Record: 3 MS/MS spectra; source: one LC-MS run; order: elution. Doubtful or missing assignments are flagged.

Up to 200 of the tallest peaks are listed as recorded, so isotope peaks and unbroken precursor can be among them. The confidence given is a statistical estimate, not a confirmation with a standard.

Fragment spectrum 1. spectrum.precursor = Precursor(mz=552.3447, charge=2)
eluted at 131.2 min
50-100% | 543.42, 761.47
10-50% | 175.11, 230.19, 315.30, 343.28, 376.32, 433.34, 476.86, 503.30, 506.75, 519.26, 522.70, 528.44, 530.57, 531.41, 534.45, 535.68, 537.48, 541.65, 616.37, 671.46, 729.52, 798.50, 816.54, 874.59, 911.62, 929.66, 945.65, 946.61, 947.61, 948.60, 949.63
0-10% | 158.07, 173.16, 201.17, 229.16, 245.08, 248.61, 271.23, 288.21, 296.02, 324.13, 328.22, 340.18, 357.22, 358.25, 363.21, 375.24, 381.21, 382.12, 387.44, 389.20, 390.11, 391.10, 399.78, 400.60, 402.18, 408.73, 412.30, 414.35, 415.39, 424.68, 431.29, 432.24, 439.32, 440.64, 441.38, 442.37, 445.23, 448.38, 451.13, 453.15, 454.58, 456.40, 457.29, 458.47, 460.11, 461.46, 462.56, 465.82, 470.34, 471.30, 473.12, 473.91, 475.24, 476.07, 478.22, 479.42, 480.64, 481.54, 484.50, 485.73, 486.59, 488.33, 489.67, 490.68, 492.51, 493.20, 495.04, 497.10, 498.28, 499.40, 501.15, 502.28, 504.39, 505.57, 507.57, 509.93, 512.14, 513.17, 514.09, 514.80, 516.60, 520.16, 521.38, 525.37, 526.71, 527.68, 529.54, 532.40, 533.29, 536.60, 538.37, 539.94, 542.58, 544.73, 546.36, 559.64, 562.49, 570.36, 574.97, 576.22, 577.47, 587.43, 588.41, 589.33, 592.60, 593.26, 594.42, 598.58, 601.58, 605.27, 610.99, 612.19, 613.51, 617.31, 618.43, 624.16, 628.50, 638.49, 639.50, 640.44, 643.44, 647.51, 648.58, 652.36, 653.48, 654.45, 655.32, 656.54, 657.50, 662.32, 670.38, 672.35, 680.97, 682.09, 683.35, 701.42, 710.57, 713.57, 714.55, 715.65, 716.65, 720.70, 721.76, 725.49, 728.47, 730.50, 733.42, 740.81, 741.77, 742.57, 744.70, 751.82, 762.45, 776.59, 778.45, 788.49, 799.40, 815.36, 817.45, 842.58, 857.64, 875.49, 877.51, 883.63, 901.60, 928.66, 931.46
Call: [+229.1629]-IC[+57.0215]LLSLR
Reliability: likely, 80%
Measured neutral mass: 1102.675 Da
What each peak is:
| m/z | ion |
|---|---|
| 175.11 | y1 |
| 271.23 | y2-17 |
| 288.21 | y2 |
| 315.30 | a1 |
| 343.28 | b1 |
| 358.25 | y3-17 |
| 375.24 | y3 |
| 488.33 | y4 |
| 503.30 | b2 |
| 504.39 | b2 iso1 |
| 543.42 | prec-18^2+ |
| 588.41 | a3 |
| 601.58 | y5 |
| 616.37 | b3 |
| 617.31 | b3 iso1 |
| 729.52 | b4 |
| 730.50 | b4 iso1 |
| 761.47 | y6 |
| 762.45 | y6 iso1 |
| 798.50 | b5-18 |
| 799.40 | b5-18 iso1 |
| 816.54 | b5 |
| 817.45 | b5 iso1 |
| 911.62 | b6-18 |
| 929.66 | b6 |

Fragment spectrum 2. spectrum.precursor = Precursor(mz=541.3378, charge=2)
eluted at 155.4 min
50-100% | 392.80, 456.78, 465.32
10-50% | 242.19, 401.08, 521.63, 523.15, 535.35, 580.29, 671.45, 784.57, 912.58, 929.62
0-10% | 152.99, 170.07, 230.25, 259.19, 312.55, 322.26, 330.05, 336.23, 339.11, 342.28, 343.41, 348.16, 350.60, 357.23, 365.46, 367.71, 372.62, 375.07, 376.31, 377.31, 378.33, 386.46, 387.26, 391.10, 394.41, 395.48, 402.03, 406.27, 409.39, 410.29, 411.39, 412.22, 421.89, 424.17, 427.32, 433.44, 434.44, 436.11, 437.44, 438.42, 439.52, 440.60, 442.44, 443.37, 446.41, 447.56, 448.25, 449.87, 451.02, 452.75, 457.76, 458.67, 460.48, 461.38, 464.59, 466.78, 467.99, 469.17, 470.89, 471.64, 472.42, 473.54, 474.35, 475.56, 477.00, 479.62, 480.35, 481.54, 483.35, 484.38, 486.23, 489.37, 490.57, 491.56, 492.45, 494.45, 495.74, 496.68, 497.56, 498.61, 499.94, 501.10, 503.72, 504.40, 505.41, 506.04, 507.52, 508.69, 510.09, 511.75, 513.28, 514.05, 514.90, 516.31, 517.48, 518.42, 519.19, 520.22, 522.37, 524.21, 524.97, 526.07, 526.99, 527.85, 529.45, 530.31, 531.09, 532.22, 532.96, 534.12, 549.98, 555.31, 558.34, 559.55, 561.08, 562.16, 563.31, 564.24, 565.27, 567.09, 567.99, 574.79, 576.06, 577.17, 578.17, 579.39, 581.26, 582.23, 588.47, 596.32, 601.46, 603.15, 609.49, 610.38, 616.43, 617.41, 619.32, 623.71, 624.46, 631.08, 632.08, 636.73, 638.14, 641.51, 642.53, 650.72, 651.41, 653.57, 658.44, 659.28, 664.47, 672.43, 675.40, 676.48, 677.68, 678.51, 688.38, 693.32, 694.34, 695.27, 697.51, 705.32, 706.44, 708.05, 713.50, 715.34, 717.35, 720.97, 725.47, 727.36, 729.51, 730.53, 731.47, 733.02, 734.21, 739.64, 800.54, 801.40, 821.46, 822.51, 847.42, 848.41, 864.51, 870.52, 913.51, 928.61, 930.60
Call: unknown
Measured neutral mass: 1080.661 Da

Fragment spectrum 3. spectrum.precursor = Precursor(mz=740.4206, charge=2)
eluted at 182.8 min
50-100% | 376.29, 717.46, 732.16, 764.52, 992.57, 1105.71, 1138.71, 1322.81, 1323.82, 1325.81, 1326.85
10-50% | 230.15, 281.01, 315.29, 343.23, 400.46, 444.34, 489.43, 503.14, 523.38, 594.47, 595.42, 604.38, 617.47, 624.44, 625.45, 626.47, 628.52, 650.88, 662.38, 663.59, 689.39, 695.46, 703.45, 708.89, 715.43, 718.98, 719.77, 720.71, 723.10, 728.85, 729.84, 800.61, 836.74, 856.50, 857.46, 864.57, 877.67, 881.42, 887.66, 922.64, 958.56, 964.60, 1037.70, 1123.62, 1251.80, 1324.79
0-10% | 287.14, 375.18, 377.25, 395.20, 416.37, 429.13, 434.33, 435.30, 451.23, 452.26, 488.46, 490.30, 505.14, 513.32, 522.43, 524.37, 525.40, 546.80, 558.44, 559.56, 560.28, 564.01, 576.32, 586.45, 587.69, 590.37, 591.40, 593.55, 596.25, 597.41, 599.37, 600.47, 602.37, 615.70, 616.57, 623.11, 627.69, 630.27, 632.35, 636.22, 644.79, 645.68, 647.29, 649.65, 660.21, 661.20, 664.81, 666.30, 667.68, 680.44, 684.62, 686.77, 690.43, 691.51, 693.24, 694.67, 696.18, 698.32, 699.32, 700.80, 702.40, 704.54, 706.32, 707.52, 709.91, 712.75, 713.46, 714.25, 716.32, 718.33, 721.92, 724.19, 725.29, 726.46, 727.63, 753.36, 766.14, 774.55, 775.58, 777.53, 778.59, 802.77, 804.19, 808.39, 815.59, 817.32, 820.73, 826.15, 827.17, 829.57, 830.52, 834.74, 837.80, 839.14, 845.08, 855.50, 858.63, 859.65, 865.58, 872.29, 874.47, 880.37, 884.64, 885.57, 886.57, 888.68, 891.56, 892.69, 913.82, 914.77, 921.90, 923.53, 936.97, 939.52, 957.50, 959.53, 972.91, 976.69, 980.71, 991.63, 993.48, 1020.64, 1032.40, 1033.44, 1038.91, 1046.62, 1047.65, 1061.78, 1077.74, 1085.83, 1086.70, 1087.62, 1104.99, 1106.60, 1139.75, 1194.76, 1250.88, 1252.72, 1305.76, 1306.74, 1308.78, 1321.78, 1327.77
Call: not identified
Measured neutral mass: 1478.827 Da

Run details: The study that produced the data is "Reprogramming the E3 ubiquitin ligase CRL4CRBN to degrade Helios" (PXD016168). Derived from Homo sapiens. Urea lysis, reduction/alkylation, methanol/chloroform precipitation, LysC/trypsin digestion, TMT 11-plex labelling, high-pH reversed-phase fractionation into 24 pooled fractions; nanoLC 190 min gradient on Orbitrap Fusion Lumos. Conditions of this sample: run type: fraction series; strain: Jurkat; material: cells; health: T-cell acute lymphoblastic leukemia cell line; time: 4 hours; tmt channels: vehicle (DMSO) x3, ALV1 1 µM, ALV2 1 µM; fraction: 8. The enzyme used for digestion was trypsin. Peptides were fragmented with CID and the spectra were recorded on Orbitrap Fusion Lumos. Fragments were measured at unit resolution, so match them within 0.5 m/z.